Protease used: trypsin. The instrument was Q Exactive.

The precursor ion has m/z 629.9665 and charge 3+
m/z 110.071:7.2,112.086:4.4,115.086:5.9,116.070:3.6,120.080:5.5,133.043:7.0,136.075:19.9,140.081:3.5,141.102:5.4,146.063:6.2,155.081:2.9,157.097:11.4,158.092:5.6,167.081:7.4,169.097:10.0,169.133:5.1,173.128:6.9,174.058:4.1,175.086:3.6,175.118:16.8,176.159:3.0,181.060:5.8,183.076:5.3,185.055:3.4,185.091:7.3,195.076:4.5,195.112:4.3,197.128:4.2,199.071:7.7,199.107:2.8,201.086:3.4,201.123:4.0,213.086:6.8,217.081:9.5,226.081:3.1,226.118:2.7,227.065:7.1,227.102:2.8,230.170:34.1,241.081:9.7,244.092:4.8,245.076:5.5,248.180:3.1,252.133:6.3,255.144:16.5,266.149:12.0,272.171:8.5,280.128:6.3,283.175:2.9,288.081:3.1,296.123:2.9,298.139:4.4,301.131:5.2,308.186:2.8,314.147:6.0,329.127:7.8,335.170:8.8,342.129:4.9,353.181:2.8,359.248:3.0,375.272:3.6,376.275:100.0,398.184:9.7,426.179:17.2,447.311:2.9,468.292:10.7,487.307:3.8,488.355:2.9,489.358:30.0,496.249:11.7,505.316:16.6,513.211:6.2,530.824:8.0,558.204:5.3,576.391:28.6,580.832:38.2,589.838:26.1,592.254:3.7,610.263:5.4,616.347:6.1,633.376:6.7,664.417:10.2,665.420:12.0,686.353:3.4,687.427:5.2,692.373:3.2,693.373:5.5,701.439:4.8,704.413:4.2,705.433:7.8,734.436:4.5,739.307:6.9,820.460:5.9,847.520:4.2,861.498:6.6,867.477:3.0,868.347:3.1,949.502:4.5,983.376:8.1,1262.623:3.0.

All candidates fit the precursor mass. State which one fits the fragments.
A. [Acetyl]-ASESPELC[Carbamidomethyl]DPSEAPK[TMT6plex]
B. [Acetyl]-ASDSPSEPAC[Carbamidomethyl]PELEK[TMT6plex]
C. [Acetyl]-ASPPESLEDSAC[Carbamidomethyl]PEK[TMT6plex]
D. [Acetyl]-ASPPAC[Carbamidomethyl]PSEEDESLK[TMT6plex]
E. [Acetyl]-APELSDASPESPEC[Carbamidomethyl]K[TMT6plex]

D, [Acetyl]-ASPPAC[Carbamidomethyl]PSEEDESLK[TMT6plex]. b and y ion matches: 2 for A, 3 for B, 4 for C, 9 for D and 1 for E.

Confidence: 0.99
Ions assigned:
mz,ion
376.275,y1
489.358,y2
576.391,y3
705.433,y4
820.460,y5
949.502,y6
1262.623,y9
201.086,b2
298.139,b3
359.248,y1-NH3
687.427,y4-H2O
183.076,b2-H2O
280.128,b3-H2O
266.149,PPA internal
329.127,PAC[Carbamidomethyl] internal
353.181,SPPA internal
426.179,PPAC[Carbamidomethyl] internal
513.211,PAC[Carbamidomethyl]PS internal
558.204,PSEED internal
610.263,PPAC[Carbamidomethyl]PS internal
133.043,imm(C(cam))
230.170,cleaved tag